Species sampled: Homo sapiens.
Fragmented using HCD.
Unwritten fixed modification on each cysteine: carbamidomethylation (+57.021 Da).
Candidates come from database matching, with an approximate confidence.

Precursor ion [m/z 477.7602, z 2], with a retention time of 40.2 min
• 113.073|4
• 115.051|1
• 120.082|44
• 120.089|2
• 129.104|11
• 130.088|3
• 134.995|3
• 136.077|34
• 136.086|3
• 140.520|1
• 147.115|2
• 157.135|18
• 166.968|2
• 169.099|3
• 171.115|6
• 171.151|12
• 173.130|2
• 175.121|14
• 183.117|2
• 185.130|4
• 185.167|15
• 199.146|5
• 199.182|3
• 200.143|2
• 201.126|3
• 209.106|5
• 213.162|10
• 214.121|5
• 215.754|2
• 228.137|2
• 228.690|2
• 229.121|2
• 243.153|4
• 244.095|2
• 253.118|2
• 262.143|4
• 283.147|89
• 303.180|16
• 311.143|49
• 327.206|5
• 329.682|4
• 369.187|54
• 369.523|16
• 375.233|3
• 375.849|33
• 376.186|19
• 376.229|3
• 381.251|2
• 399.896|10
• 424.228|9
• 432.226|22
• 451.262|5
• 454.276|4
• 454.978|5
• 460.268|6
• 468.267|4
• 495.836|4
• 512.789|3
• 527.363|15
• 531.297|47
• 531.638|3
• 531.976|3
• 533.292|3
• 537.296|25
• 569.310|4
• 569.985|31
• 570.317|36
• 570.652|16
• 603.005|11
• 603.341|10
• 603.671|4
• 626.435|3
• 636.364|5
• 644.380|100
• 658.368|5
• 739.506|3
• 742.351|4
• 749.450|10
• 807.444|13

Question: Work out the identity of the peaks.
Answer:
644.380: y5
283.147: a2
311.143: b2
531.297: y4
120.082: imm. F
136.077: imm. Y
432.226: y3
303.180: y2
185.167: int IV-CO
175.121: y1
807.444: y6
213.162: int IV
424.228: b3
376.229: int YIV
201.126: int VE-CO
229.121: int VE

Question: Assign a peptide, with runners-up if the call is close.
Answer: FYIVEQR
Estimated probability: 0.99
Could also be: none

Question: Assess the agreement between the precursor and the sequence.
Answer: By calculation the m/z is 477.7558, which means an error of +9.2 ppm.

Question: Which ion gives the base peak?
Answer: What appears at m/z 644.380 is y5, namely the last 5 residues (IVEQR), charge 1+.

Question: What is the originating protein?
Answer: Histidine--tRNA ligase, mitochondrial (HARS2, P49590), residues 391 to 397.

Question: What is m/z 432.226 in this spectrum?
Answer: m/z 432.226, ion y3, the last 3 residues (EQR), charge 1+.